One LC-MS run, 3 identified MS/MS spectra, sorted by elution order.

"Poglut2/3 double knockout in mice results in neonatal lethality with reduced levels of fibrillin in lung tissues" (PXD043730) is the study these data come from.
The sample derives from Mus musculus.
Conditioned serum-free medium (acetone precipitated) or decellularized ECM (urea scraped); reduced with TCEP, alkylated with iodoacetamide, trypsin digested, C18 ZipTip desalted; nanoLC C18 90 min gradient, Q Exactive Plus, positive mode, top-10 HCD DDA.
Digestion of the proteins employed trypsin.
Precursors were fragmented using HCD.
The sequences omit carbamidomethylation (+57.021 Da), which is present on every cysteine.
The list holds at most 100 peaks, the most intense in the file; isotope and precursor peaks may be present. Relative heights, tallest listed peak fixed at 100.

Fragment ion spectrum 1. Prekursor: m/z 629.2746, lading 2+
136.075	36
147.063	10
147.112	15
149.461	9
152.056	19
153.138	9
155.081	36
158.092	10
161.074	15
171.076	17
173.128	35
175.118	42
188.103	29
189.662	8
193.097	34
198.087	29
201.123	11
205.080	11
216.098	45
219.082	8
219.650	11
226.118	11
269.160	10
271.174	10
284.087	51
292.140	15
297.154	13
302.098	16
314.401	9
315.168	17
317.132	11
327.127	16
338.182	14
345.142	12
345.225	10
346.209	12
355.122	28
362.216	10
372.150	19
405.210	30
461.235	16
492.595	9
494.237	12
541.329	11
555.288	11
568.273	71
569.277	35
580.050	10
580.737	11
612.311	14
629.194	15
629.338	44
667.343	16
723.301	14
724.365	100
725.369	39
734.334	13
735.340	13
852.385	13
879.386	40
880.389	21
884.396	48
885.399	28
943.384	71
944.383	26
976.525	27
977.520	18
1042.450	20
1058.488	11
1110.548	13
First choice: NTVGYM[+15.9949]DDQAK, probability 99%
Intensity explained: 27%
Cleavages seen: 6 of 10
Peaks accounted for: y8 943.384, b2 216.098, y8-CH4SO 879.386, immonium Y 136.075, a2 188.103, b2-H2O 198.087, y8 iso1 944.383, y8-CH4SO iso1 880.389, y9 1042.450, b3 315.168, y4 461.235, y1 147.112, y6 723.301, b3-H2O 297.154, y3 346.209, y2-NH3 201.123

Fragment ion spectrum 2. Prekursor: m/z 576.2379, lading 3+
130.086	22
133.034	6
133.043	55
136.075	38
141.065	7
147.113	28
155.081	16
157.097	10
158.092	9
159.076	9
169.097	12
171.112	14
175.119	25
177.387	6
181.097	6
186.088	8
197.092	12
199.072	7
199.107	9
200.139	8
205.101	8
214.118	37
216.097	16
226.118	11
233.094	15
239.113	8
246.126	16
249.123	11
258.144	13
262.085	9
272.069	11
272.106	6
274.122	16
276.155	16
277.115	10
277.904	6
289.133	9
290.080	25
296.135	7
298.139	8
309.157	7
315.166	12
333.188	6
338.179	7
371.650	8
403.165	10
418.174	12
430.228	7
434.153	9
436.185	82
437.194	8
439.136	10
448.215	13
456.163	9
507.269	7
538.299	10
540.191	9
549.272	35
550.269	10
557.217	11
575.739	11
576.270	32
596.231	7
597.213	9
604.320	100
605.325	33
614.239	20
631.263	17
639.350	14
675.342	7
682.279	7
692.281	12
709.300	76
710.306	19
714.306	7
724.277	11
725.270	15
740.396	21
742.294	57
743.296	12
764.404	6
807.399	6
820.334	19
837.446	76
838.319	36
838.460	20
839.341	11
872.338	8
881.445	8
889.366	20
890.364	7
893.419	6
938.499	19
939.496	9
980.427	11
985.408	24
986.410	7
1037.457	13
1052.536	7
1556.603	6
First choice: CGTHTGQFECICEK, probability 99%
Intensity explained: 38%
Cleavages seen: 10 of 13
Peaks accounted for: y3 436.185, y5 709.300, b7 742.294, a1 133.043, y4 549.272, y1 147.113, y7 985.408, y1-NH3 130.086, b6 614.239, b8 889.366, y6-H2O 820.334, y5 iso1 710.306, y2 276.155, b7-NH3 725.270, y2-H2O 258.144, y3-H2O 418.174, y5-NH3 692.281, b7 iso1 743.296, b7-H2O 724.277, b5 557.217, internal ECI 403.165, b4 456.163, internal CIC 434.153, b7++ 371.650, b8-NH3 872.338, b8 iso1 890.364, internal GTH 296.135, b6-H2O 596.231, y7 iso1 986.410

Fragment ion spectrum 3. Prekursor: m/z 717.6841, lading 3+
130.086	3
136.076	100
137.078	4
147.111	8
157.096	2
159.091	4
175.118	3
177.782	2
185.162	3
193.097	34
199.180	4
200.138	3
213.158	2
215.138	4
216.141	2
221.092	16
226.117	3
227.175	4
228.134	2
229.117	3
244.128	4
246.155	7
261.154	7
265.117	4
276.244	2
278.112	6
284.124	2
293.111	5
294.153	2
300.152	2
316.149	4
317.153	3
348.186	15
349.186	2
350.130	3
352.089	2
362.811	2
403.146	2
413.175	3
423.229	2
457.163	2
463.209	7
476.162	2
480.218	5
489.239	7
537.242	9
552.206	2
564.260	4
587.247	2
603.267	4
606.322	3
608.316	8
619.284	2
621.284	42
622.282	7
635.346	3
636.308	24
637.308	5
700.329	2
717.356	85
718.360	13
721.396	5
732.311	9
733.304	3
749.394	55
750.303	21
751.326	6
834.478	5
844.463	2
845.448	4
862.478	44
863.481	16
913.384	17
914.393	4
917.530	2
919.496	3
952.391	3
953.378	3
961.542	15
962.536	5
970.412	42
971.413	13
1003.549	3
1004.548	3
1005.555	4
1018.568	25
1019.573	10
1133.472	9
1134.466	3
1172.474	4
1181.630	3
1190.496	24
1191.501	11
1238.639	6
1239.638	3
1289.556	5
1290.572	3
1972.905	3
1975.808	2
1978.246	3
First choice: NLDHGVLLVGYGYEGTDSNK, probability 99%
Intensity explained: 75%
Cleavages seen: 16 of 19
Peaks accounted for: immonium Y 136.076, b7 749.394, b8 862.478, y9 970.412, y6 621.284, internal GY-CO 193.097, b10 1018.568, y11 1190.496, b6 636.308, y8 913.384, internal GY 221.092, b8 iso1 863.481, y3 348.186, b9 961.542, y9 iso1 971.413, y11 iso1 1191.501, b10 iso1 1019.573, y10 1133.472, y7-H2O 732.311, b5 537.242, a6 608.316, y1 147.111, y6 iso1 622.282, y4 463.209, y2 261.154, b12 1238.639, internal GYG 278.112, a8 834.478, a7 721.396, internal YE 293.111, b4 480.218, b6 iso1 637.308, y12 1289.556, y6-H2O 603.267, internal YE-CO 265.117, b8-NH3 845.448, y2-NH3 244.128, y5 564.260, y11-H2O 1172.474, internal LL-CO 199.180, y8 iso1 914.393, internal LL 227.175, immonium Y iso1 137.078, y9-NH3 953.378, y1-NH3 130.086, y10 iso1 1134.466, y9-H2O 952.391, internal LD 229.117, a2 200.138, y7-NH3 733.304, b12 iso1 1239.638, b11 1181.630, internal VL 213.158, b8-H2O 844.463, b8-NH3++ 423.229, y3 iso1 349.186, internal GV 157.096, b6-NH3 619.284, y11-NH3++ 587.247, b2 228.134, internal EGTD 403.146, internal HGV 294.153